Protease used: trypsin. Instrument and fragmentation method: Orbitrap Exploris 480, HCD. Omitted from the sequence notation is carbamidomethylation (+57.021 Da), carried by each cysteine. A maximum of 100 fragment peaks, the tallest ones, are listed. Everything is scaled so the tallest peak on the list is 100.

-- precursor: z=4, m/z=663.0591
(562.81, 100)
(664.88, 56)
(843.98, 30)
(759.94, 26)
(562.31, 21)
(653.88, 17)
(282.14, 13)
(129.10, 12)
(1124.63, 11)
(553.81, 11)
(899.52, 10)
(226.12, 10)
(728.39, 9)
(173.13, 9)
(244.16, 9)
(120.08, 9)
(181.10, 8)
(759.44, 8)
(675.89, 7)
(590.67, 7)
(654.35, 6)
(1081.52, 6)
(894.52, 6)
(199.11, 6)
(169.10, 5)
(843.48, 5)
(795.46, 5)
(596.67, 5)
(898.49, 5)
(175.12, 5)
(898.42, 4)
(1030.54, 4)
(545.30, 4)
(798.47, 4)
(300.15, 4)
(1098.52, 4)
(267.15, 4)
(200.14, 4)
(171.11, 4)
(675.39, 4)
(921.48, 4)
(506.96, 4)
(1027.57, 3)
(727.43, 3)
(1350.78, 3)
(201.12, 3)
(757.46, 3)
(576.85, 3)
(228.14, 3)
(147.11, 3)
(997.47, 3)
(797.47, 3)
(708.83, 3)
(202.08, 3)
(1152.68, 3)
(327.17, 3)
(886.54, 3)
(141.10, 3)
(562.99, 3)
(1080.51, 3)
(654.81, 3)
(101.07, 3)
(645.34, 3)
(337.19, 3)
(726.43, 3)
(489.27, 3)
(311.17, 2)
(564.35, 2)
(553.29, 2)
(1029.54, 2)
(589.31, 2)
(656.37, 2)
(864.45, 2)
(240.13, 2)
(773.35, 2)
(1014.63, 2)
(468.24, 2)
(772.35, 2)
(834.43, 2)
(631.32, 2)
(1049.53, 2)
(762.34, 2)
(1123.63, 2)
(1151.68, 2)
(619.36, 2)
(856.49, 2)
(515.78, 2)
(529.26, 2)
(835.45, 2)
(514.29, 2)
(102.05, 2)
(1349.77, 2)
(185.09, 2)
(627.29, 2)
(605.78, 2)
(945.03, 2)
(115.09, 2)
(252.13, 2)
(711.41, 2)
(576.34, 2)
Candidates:
1) EKLNETFNQETEEATLQNM[Oxidation]HAR (prob. 60%)
2) another sequence or form (prob. 40%)
Neutral mass: 2648.207 Da
Identified fragments: immonium Q = 101.07; a1+ = 102.05; immonium F = 120.08; y1+ = 175.12; b2-H2O+ = 240.13; b4-NH3+ = 468.24; y9++ = 529.26; y12++ = 708.83; y6+ = 772.35; y13++ = 773.35